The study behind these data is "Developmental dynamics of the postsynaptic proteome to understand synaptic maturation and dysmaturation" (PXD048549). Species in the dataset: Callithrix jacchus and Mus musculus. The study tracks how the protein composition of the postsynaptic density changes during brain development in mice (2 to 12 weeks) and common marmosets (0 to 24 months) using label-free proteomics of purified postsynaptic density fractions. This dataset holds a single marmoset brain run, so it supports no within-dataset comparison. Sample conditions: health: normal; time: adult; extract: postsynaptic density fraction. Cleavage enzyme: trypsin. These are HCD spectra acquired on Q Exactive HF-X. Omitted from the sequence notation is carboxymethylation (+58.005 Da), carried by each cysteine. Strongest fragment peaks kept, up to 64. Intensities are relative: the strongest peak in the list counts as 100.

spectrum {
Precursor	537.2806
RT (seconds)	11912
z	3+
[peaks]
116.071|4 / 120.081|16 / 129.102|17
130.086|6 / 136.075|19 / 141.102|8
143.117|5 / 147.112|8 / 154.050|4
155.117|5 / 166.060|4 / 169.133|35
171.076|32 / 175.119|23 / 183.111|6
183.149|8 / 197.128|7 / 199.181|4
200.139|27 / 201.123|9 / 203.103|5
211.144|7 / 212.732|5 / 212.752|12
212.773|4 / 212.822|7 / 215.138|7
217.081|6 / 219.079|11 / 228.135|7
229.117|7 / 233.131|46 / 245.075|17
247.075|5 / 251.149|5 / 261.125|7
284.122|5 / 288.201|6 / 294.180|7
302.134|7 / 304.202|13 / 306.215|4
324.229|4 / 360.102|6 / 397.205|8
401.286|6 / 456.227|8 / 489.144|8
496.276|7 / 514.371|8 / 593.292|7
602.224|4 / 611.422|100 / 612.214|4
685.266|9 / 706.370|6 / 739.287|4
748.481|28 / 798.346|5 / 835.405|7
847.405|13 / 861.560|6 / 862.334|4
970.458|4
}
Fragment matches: y1 +R = 175.119 | y2 +I = 288.201 | y3 +L = 401.286 | y4 +L = 514.371 | y5 +P = 611.422 | y5++ = 306.215 | y6 +H = 748.481 | y7 +I = 861.560 | b2 +M(+15.99)L = 261.125 | b7 = 862.334 | b2-CH4SO = 197.128 | b6-CH4SO = 685.266 | b7-CH4SO = 798.346 | a2 = 233.131 | int PLL = 324.229 | int DED = 360.102 | int DEDE = 489.144
Possible sequences:
1. M(+15.99)LDEDEIHPLLIR (99%)
Mods: oxidation on M1
Elemental formula: C70H116N18O23S
Monoisotopic mass: 1608.8181 Da
Share of listed intensity explained: 40%
Cleavage: one end was not made by the enzyme